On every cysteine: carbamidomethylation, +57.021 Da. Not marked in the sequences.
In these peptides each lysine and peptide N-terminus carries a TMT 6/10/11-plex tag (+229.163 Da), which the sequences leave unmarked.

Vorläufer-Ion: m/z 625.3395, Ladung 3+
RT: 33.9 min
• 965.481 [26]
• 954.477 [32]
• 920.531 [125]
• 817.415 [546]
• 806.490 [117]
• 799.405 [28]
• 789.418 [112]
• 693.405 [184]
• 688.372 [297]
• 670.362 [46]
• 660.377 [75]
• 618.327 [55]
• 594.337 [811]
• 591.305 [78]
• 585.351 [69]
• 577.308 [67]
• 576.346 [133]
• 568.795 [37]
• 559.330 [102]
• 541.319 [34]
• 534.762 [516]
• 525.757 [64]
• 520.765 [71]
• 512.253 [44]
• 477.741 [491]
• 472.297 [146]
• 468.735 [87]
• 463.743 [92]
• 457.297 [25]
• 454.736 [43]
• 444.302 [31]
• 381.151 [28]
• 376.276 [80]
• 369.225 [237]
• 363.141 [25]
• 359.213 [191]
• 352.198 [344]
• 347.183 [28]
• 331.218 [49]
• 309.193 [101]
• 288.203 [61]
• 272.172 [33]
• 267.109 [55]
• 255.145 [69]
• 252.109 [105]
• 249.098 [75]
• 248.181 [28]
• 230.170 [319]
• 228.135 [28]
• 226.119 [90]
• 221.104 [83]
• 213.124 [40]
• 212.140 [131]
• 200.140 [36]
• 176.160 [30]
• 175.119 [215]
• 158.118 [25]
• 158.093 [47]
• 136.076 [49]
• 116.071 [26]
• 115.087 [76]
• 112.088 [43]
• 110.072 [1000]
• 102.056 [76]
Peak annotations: H immonium at 110.072 | y5 at 594.337 | b5 at 817.415 | b7++ at 534.762 | b6++ at 477.741 | y3-NH3 at 352.198 | whole tag at 230.170 | b4 at 688.372 | y3 at 369.225 | y1 at 175.119 | b1 at 359.213 | y6 at 693.405 | b2 at 472.297 | y8 at 920.531 | y7 at 806.490 | a5 at 789.418 | int(HN) at 252.109 | b3 at 559.330 | int(PQ) at 226.119 | b6-H2O++ at 468.735 | b8++ at 591.305 | E immonium at 102.056 | int(EH-H2O) at 249.098 | a4 at 660.377 | y2-NH3 at 255.145 | y5-NH3 at 577.308 | b7-H2O++ at 525.757 | int(EH) at 267.109 | a1 at 331.218 | y1-NH3 at 158.093 | b4-H2O at 670.362 | R-NH3 immonium at 112.088 | int(NL-CO) at 200.140 | b3-H2O at 541.319 | y2 at 272.172 | b6 at 954.477 | a2 at 444.302 | int(NL) at 228.135 | b5-H2O at 799.405 | int(EHN) at 381.151 | int(EHN-H2O) at 363.141
Candidate sequences:
* EISEEHNLVPQPPR	99%
Chemical formula: C79[13C]4H133N22[15N]O26
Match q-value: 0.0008
From protein: DNA polymerase delta subunit 2 (Pold2, O35654)
Species: Mus musculus
Measured neutral mass: 1872.997 Da

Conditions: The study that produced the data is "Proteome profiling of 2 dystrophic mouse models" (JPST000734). The sample was obtained from Mus musculus. The sample: strain: C57BL/6 background; material: tibialis anterior muscle; health: mixed: healthy and Duchenne muscular dystrophy models; time: 16 weeks of age; multiplexed genotypes: wild type, mdx, mdx52 (3 mice each); fraction: IEF fraction 61. For digestion, trypsin was used. Mass spectrometer Q Exactive, fragmentation HCD.